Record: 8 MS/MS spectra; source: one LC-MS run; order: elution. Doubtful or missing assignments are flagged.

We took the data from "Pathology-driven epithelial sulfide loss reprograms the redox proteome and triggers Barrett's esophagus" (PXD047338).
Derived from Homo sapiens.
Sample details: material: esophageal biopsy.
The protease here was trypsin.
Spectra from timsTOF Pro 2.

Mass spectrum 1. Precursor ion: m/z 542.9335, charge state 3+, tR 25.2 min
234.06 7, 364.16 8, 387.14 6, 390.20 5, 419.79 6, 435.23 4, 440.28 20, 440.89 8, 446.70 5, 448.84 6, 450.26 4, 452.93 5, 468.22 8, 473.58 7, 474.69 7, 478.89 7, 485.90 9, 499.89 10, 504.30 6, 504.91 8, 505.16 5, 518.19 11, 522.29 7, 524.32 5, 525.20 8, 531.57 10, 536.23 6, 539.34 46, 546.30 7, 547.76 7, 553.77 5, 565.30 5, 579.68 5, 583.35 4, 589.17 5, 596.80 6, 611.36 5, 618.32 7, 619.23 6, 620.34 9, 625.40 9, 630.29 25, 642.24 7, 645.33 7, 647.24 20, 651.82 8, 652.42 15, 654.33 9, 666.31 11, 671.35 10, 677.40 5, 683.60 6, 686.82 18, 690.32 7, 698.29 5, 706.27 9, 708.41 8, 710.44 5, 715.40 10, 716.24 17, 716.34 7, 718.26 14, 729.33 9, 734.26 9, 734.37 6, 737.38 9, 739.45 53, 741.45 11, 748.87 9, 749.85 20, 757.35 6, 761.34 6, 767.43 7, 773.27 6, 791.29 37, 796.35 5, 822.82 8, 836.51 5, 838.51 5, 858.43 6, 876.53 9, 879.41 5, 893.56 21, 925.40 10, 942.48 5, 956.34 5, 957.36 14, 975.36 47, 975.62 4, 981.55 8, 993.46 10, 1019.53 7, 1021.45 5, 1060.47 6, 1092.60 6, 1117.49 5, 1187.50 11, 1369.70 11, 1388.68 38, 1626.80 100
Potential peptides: {"QEYDES[Dehydrated]GPSIVHRK": 0.55, "QEYDE[Dehydrated]SGPSIVHRK": 0.30, "none of these": 0.15}
The site of the modification is ambiguous.
Fragment ions, assuming the first: 440.28: y3; 518.19: b4-H2O; 539.34: y4; 546.30: y10^2; 647.24: b5-H2O; 652.42: y5; 706.27: a6; 716.24: b6-H2O; 734.26: b6; 739.45: y6; 773.27: b7-H2O; 791.29: b7; 836.51: y7; 957.36: b9-H2O; 975.36: b9; 1187.50: b11; 1369.70: y12

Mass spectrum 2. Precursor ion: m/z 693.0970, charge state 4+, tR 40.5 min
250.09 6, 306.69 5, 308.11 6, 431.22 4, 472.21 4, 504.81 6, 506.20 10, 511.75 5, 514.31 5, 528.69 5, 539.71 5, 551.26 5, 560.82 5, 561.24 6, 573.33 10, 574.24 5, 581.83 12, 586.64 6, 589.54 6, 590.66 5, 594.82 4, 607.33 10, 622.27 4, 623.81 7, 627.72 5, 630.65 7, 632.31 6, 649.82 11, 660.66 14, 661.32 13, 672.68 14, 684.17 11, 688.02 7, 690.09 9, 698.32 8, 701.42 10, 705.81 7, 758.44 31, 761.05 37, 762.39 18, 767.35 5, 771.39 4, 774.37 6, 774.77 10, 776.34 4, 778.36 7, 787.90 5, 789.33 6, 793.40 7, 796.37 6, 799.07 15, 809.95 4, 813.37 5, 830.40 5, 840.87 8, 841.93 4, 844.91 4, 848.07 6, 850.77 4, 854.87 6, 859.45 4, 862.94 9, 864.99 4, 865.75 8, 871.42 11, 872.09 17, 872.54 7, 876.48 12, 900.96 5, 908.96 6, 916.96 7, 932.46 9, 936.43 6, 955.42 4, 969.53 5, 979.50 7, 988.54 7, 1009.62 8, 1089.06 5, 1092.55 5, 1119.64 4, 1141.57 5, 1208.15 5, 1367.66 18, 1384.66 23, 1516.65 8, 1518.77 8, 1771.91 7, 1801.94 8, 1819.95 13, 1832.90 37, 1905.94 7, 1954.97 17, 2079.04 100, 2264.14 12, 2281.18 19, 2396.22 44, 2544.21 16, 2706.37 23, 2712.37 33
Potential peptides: {"GVAM[Oxidation]NPVEHPFGGGNH[Oxidation]QHIGKPSTIR": 0.15, "GVAM[Oxidation]NPVEHPFGGGNHQH[Oxidation]IGKPSTIR": 0.15, "none of these": 0.70}
The site of the modification is ambiguous.
Fragment ions, assuming the first: 573.33: y5; 701.42: y6; 758.44: y7; 761.05: y21^3; 787.90: y15^2; 796.37: b8-H2O; 799.07: y22^3; 848.07: y23^3; 865.75: b25^3; 900.96: y17-H2O^2; 1092.55: y20^2; 1119.64: y10-NH3; 2264.14: y21-NH3; 2281.18: y21; 2712.37: y25

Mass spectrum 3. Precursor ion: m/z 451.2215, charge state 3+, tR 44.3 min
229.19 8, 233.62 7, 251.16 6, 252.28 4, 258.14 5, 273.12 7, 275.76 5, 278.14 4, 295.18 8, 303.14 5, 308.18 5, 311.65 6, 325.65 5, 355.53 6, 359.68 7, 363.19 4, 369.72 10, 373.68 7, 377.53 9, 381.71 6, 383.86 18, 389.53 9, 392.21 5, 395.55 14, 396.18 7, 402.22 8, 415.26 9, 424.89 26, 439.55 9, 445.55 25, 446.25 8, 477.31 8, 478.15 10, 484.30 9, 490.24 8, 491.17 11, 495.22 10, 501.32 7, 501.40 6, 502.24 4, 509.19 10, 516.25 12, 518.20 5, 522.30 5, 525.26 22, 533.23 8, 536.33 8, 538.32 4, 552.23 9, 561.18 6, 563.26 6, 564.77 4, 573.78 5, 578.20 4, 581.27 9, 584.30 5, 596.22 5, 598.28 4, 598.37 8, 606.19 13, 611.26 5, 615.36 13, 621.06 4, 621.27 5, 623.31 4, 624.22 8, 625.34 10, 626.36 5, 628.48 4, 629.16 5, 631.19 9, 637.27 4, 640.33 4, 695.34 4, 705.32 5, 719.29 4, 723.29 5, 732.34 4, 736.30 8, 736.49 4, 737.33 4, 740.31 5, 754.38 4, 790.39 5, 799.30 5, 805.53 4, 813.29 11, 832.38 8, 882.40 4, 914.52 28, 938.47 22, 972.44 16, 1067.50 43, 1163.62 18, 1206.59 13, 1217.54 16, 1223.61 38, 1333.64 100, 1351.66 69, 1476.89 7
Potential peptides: {"QGVEADINGLRR plus an aluminium ion in place of three protons (+23.958 Da), site not determined": 0.90}
Fragment ions: 251.16: y4^2; 308.18: y5^2; 445.55: precursor-NH3^3; 484.30: y4-NH3; 501.32: y4; 509.19: b5; 525.26: y9-H2O^2; 596.22: a6; 615.36: y5; 624.22: b6; 719.29: b7-H2O; 914.52: y8; 1067.50: y9; 1206.59: y11-NH3; 1223.61: y11; 1351.66: precursor

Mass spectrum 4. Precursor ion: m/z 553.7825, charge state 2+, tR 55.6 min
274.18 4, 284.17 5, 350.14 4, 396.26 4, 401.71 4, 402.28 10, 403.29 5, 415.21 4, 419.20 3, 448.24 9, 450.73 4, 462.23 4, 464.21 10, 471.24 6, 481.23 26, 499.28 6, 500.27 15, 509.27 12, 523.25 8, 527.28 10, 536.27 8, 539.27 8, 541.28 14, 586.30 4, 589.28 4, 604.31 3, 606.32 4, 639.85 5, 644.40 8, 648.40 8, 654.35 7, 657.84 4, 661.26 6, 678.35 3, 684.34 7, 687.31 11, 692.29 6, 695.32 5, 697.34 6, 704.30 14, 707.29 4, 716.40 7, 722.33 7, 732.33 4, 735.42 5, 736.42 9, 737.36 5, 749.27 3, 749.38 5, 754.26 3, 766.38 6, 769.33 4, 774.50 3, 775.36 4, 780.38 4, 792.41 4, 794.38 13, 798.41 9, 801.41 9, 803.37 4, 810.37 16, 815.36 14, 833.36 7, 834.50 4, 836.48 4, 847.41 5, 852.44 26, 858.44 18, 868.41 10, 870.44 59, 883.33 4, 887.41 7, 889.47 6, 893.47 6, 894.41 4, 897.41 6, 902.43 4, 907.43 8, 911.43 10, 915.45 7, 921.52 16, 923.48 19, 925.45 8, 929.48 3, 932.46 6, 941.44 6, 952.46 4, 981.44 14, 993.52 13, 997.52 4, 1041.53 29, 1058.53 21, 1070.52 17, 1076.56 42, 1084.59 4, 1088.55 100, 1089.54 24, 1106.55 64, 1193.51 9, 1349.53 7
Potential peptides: {"FASFIDKVR and an aluminium ion in place of three protons (+23.958 Da), position not fixed by the fragments": 0.40, "none of these": 0.60}
Fragment ions: 274.18: y2; 402.28: y3; 471.24: y8-H2O^2; 523.25: y4-H2O; 541.28: y4; 654.35: y5; 801.41: y6; 815.36: b7-H2O; 833.36: b7; 870.44: y7-H2O; 932.46: b8

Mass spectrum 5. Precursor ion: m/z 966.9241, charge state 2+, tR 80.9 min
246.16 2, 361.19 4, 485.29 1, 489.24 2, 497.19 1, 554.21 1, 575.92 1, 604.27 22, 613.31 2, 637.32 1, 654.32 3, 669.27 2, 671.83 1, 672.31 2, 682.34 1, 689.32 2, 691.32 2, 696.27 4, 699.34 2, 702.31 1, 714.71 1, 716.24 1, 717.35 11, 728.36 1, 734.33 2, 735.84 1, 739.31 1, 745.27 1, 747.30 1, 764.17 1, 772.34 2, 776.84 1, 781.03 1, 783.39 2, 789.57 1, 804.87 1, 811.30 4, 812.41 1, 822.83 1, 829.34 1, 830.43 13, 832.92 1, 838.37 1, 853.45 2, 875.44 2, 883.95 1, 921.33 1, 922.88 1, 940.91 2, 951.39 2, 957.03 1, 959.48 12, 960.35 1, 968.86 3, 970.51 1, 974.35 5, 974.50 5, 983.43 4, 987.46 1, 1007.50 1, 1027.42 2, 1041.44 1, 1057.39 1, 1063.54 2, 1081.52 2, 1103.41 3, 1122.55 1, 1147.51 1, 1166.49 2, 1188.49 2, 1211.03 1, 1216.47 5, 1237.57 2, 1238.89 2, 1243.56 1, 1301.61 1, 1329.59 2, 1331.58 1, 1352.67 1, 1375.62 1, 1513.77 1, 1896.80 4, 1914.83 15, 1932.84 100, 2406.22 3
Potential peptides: {"AEDGSVIDYELIDQDAR with an aluminium ion in place of three protons (+23.958 Da); the site is not settled": 0.90}
Taxon: Homo sapiens
Fragment ions: 246.16: y2; 361.19: y3; 489.24: y4; 604.27: y5; 696.27: b7; 699.34: y6-H2O; 717.35: y6; 811.30: b8; 830.43: y7; 922.88: y16-NH3^2; 959.48: y8; 974.35: b9; 1103.41: b10; 1122.55: y9; 1237.57: y10; 1329.59: b12; 1932.84: precursor

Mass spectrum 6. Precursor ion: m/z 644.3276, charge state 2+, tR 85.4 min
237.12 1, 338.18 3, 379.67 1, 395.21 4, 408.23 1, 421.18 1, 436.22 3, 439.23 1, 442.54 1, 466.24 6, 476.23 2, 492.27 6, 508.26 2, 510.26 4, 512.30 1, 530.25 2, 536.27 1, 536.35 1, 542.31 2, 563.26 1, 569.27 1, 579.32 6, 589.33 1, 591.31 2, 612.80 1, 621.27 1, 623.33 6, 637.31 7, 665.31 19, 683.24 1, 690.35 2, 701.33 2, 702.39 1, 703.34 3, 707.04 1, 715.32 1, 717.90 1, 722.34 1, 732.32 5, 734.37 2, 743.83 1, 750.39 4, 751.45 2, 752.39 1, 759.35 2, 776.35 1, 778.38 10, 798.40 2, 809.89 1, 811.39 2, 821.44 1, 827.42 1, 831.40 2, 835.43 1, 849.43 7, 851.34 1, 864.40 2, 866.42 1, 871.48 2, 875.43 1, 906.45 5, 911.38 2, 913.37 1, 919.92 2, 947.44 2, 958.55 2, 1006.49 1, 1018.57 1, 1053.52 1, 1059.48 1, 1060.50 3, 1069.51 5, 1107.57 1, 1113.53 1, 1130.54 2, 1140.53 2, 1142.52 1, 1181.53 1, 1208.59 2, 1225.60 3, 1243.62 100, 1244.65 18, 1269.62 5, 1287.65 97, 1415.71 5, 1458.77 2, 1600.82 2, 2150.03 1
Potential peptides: {"LALDVEIATYR plus an aluminium ion in place of three protons (+23.958 Da), site not determined": 0.40, "none of these": 0.60}
Fragment ions: 338.18: y2; 379.67: y6-H2O^2; 439.23: y3; 510.26: y4; 512.30: b5; 637.31: a6; 665.31: b6; 750.39: a7; 776.35: y6; 778.38: b7; 849.43: b8; 875.43: y7; 1113.53: b10; 1287.65: precursor

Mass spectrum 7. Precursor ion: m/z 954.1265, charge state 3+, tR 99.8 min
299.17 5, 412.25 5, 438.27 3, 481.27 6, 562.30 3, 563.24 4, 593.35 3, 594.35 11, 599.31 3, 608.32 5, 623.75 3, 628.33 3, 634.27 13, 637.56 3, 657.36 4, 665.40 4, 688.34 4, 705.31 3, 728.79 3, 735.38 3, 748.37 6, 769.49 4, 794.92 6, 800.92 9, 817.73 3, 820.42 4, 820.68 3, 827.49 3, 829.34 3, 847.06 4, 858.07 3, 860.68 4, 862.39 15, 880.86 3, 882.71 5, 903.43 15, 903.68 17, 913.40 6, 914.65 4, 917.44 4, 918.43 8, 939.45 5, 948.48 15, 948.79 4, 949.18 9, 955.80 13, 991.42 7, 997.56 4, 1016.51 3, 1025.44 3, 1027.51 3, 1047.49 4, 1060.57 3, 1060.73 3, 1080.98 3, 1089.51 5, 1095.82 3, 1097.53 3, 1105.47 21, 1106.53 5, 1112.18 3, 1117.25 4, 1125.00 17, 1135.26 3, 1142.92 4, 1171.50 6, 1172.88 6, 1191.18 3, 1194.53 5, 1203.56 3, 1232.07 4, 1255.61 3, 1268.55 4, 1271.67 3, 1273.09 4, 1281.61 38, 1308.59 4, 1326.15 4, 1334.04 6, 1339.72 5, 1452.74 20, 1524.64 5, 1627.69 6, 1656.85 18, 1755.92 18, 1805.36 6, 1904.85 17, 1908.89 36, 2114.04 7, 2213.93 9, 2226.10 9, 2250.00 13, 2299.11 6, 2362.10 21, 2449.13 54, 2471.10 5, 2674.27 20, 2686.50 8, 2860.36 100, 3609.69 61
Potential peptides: {"NALLSLAKGD[Dehydrated]RSEDFGVNEDLADSDAR": 0.25, "NALLSLAKGDRSED[Dehydrated]FGVNEDLADSDAR": 0.25, "NALLSLAKGDRS[Dehydrated]EDFGVNEDLADSDAR": 0.20, "NALLSLAKGDRSE[Dehydrated]DFGVNEDLADSDAR": 0.15}
The site of the modification is ambiguous.
Taxon: Homo sapiens
Fragment ions, assuming the first: 299.17: b3; 412.25: b4; 481.27: b5-H2O; 563.24: y5; 594.35: b6-H2O; 634.27: y6; 665.40: b7-H2O; 820.42: b16-NH3^2; 862.39: y8; 991.42: y9; 1025.44: y19^2; 1080.98: y20-NH3^2; 1089.51: y20^2; 1105.47: y10; 1125.00: y21^2; 1273.09: y24-NH3^2; 1281.61: y24^2; 1452.74: b14; 1656.85: b16; 1755.92: b17; 2114.04: b20; 2362.10: y22; 2449.13: y23; 2860.36: precursor

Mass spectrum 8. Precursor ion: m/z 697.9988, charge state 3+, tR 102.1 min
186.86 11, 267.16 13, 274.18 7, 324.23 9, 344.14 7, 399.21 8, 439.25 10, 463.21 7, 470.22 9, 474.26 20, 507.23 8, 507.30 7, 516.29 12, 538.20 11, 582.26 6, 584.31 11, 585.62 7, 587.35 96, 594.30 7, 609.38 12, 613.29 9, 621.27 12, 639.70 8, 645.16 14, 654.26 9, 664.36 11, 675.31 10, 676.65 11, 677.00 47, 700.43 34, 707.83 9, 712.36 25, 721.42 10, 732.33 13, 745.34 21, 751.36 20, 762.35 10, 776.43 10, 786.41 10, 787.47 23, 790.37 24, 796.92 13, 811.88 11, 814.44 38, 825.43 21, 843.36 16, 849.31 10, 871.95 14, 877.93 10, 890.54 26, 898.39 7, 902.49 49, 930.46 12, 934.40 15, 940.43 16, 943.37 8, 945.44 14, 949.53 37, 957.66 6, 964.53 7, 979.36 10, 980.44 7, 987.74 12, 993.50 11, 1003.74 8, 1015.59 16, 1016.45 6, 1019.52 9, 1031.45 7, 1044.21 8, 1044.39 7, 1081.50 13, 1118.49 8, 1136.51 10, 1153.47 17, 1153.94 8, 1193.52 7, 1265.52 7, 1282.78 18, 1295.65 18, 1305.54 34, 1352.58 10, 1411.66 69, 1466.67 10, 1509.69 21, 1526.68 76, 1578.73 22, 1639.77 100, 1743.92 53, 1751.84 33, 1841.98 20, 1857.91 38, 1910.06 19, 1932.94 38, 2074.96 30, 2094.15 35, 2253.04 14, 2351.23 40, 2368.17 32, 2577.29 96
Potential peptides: {"SM[Oxidation]DNNRDLDLDSIIAEVR": 0.99}
Molecular formula: C84H142N26O34S
Explained intensity: 15%
Fragment ions: 274.18: y2; 474.26: y4; 587.35: y5; 700.43: y6; 787.47: y7; 849.31: b7; 871.95: y15^2; 902.49: y8; 1857.91: y16